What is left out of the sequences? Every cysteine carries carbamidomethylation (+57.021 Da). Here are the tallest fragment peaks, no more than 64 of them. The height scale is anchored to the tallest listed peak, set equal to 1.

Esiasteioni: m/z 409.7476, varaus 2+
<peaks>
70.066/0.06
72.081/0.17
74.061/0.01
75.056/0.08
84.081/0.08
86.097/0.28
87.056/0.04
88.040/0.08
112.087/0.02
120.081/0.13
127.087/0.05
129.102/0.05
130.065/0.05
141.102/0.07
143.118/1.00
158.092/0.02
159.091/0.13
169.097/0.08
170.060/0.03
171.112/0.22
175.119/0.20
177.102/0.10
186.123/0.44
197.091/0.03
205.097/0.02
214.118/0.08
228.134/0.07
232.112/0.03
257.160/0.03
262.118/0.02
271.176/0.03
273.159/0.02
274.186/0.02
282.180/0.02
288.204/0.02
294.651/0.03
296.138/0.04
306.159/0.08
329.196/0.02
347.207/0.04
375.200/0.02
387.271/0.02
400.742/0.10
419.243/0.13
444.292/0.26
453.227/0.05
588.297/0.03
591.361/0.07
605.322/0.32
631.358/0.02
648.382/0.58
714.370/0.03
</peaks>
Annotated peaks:
- 175.119: y1+ +R
- 274.186: y2+ +V
- 387.271: y3+ +I
- 444.292: y4+ +G
- 591.361: y5+ +F
- 648.382: y6+ +G
- 171.112: b2+ +GI
- 228.134: b3+ +G
- 375.200: b4+ +F
- 158.092: y1-NH3+
- 257.160: y2-NH3+
- 631.358: y6-NH3+
- 143.118: a2+
- 347.207: a4+
- 400.742: parent-H2O++
- 177.102: int GF-CO
- 205.097: int GF
- 262.118: int GFG
- 72.081: imm. V
- 86.097: imm. L/I
- 112.087: imm. R-NH3
- 120.081: imm. F
Possible sequences:
- GIGFGIVR | very strong, 99%
Precursor mass error: -0.5 ppm
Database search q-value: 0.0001
Protein's organism: Nezara viridula
Order not shown by the fragments: G1-I2

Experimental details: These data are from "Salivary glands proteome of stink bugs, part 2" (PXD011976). Source organism: Nezara viridula. Sample details: material: salivary glands; sex and stage: mature female; extract: soluble protein extract, trypsin digest. Cleavage enzyme: trypsin. Note that the instrument was Q Exactive Plus.